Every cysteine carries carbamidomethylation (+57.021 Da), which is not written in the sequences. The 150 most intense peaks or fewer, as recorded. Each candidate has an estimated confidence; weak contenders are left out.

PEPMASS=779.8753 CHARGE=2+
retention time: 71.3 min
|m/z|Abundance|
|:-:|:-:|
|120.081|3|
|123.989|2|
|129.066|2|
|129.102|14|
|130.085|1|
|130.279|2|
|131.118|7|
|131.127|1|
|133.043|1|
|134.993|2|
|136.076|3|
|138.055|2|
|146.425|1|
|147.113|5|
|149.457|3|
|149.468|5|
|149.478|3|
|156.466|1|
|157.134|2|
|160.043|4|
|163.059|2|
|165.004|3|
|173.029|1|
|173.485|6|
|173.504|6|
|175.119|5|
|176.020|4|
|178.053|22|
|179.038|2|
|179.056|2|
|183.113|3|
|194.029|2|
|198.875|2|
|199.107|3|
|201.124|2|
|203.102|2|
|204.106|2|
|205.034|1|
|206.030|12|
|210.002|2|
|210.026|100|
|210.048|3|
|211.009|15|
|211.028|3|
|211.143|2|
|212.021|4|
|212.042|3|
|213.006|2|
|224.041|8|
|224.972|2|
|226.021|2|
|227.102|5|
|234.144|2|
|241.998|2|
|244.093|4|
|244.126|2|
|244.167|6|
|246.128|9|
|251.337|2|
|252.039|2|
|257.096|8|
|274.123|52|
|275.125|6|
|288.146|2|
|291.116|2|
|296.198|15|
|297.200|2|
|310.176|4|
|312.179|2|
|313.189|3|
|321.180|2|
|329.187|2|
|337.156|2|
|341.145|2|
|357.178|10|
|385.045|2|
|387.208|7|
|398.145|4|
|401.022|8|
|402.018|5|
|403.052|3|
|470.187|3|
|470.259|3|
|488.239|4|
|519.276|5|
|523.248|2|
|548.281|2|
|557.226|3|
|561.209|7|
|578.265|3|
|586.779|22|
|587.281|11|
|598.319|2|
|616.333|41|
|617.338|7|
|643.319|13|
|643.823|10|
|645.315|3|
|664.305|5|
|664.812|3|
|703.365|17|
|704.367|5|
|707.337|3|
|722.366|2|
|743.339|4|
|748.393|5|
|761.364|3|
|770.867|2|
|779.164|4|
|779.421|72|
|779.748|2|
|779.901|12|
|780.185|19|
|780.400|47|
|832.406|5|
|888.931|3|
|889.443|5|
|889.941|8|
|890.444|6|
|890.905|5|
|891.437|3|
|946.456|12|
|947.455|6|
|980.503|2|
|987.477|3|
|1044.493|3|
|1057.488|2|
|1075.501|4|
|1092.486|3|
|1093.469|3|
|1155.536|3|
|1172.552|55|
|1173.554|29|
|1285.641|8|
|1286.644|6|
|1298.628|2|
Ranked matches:
1. LCLPENESPPTSSK - 99%
Modified residues: only the fixed ones
Molecular formula: C65H107N17O25S
Error: +1.0 ppm
Matched intensity: 38%
Bond coverage: 11 of 13
Protein match: Rho GTPase-activating protein 12 (Arhgap12, Q8C0D4)
Protein positions: 437-450
Neutral mass: 1557.736 Da
Fragment ions: 1172.552: y(11) | 274.123: b(2) | 616.333: y(6) | 1173.554: y(11) iso1 | 586.779: y(11) 2+ | 703.365: y(7) | 129.102: y(1)-H2O | 643.319: y(12) 2+ | 946.456: y(9) | 587.281: y(11) 2+ iso1 | 643.823: y(12) 2+ iso1 | 246.128: a(2) | 1285.641: y(12) | 617.338: y(6) iso1 | 387.208: b(3) | 1286.644: y(12) iso1 | 275.125: b(2) iso1 | 947.455: y(9) iso1 | 832.406: y(8) | 147.113: y(1) | 519.276: y(5) | 704.367: y(7) iso1 | 1075.501: y(10) | 1155.536: y(11)-NH3 | 578.265: y(11)-NH3 2+ | 470.187: internal PENE | 557.226: internal PENES | 341.145: internal PEN | 1057.488: y(10)-H2O | 321.180: y(3) | 234.144: y(2) | 770.867: p-H2O 2+ | 598.319: y(6)-H2O | 133.043: imm(C(cam)) | 130.085: y(1)-NH3

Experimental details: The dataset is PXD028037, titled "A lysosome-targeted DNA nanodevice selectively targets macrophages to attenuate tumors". The analysed material came from Mus musculus. Protein digestion was performed with trypsin. Fragmentation: HCD; instrument: Orbitrap Fusion Lumos.